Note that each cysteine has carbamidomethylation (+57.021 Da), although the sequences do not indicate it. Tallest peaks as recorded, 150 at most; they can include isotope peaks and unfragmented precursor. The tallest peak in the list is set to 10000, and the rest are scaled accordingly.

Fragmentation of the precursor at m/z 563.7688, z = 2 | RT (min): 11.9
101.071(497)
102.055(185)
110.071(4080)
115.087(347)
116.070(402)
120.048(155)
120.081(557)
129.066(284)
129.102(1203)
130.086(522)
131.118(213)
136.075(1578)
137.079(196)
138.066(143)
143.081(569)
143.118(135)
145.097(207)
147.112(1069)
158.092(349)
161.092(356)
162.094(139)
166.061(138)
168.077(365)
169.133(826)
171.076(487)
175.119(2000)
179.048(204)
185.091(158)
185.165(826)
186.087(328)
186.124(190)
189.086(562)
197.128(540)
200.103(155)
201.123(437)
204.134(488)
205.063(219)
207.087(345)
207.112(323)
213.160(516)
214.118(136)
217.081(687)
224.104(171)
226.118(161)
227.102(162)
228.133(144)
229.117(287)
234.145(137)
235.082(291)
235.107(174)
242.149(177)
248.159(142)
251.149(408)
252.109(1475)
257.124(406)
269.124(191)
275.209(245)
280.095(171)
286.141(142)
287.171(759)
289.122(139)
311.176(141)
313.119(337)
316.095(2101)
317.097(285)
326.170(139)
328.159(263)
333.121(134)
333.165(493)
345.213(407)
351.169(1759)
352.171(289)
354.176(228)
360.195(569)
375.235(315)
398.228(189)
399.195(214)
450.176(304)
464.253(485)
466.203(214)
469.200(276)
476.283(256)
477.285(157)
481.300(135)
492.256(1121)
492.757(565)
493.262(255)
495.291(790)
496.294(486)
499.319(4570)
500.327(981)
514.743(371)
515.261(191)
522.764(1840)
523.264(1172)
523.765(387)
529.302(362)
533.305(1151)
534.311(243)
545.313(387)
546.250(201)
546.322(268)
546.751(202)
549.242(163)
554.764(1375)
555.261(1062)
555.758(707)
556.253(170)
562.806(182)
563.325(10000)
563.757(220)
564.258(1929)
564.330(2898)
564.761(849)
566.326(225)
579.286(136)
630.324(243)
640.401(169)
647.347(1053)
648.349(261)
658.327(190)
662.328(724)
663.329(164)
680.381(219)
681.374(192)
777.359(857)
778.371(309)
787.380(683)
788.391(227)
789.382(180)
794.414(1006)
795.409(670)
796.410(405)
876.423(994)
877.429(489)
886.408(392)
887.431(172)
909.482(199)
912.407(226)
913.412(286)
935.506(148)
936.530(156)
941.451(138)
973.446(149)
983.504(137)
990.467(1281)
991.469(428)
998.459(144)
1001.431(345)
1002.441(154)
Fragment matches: y1 = 175.119; y3 = 375.235; y4 = 476.283; y5 = 533.305; y6 = 647.347; y7 = 794.414; y8 = 941.451; b2 = 186.087; b3 = 333.121; y6-NH3 = 630.324; b2-H2O = 168.077; b3-CH4SO = 269.124; b3-NH3 = 316.095; a1 = 101.071; a2 = 158.092; precursor-H2O 2+ = 554.764; F immonium = 120.081; b3-NH3 isotope = 317.097; y4 isotope = 477.285; y5 isotope = 534.311; precursor-H2O 2+ isotope = 555.261; precursor-H2O 2+ 2nd isotope = 555.758; y6 isotope = 648.349
Interpretation: QGM(+15.99)FNGTTVR
Match confidence: firm
Also possible: -
PTMs: oxidation on M3 | Molecular formula: C46H75N15O16S | Theoretical neutral mass: 1125.5237 Da | Matched intensity: 17% | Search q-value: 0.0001 | Measured neutral mass: 1125.523 Da

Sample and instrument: The sample was prepared from Arabidopsis thaliana. Recorded for this sample: material: anthers; time: flower stage 12-15; genotype: QQS overexpression (35S:QQS-GFP); extract: anti-GFP immunoprecipitation. Proteolytic enzyme: trypsin. Measured on LTQ (HCD).